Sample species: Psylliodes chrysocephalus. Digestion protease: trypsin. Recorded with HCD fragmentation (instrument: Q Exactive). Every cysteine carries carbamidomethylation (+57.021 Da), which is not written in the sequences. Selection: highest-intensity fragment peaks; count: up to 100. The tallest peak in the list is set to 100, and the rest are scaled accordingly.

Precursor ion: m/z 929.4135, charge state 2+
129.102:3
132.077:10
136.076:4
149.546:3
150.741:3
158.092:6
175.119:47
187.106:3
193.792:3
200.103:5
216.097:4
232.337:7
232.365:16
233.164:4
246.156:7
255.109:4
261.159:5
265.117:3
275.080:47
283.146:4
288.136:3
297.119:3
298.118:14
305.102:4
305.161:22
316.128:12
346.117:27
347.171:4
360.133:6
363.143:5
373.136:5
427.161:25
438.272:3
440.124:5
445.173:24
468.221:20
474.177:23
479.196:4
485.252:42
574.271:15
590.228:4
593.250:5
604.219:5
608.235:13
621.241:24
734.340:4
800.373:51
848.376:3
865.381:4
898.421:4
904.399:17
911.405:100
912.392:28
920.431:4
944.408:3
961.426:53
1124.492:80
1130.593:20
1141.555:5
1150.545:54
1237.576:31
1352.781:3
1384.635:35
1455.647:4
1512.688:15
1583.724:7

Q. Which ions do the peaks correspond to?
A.
175.12  y1+ +R
574.27  y5+
904.40  y8+ +GCL
961.43  y9+ +G
1124.49  y10+ +Y
1237.58  y11+ +I
1384.64  y12+ +F
1512.69  y13+ +Q
1583.72  y14+ +A
275.08  b2+ +NC
346.12  b3+ +A
474.18  b4+ +Q
621.24  b5+ +F
734.34  b6+ +I
158.09  y1-NH3+
944.41  y9-NH3+
604.22  b5-NH3+
593.25  a5+
200.10  internal AQ
233.16  internal FI-CO
261.16  internal FI
347.17  internal AQF
360.13  internal CAQ
136.08  immonium Y

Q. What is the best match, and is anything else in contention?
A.
- NCAQFIYGGCLGNNNR (confidence 99%)